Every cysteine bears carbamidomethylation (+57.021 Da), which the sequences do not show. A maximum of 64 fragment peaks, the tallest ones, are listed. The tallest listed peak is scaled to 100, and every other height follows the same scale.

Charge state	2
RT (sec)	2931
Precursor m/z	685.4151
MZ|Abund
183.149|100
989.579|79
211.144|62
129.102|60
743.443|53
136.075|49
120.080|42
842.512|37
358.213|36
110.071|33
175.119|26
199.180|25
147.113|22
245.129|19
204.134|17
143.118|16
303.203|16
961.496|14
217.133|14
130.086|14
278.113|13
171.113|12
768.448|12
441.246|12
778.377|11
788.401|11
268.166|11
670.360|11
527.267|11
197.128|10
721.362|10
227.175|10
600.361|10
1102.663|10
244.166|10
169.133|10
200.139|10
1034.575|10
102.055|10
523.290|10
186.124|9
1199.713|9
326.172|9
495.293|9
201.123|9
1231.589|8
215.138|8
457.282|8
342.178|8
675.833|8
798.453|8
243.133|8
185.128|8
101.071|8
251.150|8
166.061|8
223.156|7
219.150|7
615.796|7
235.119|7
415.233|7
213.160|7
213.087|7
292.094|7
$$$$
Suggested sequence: GIPIFVGGNLVVGK, 99%
Theoretical neutral mass: 1368.8129 Da; Bond coverage: 8 of 13; Protein match: Glutamate mutase sigma subunit (glmS, A0A0H5B3J6); Residues: 85-98
Fragment assignments: immonium F = 120.080; y1-H2O = 129.102; y1-NH3 = 130.086; a2 = 143.118; y1 = 147.113; b2 = 171.113; y2-H2O = 186.124; y2 = 204.134; b3 = 268.166; y3 = 303.203; internal GGNL = 342.178; internal PIF = 358.213; internal PIFV = 457.282; y10(2+) = 495.293; y12(2+) = 600.361; y8 = 743.443; y9 = 842.512; y10 = 989.579; y11 = 1102.663; y12 = 1199.713

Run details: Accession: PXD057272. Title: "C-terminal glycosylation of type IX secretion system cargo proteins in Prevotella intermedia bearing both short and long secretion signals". Organism(s): Prevotella intermedia ATCC 25611 = DSM 20706. Recorded for this sample: strain: ATCC 25611; medium: brain-heart infusion and tryptic soy broth with hemin, vitamin K and cysteine; time: 24 h growth. Proteins were digested with trypsin. The peptides were measured on Orbitrap Fusion Lumos.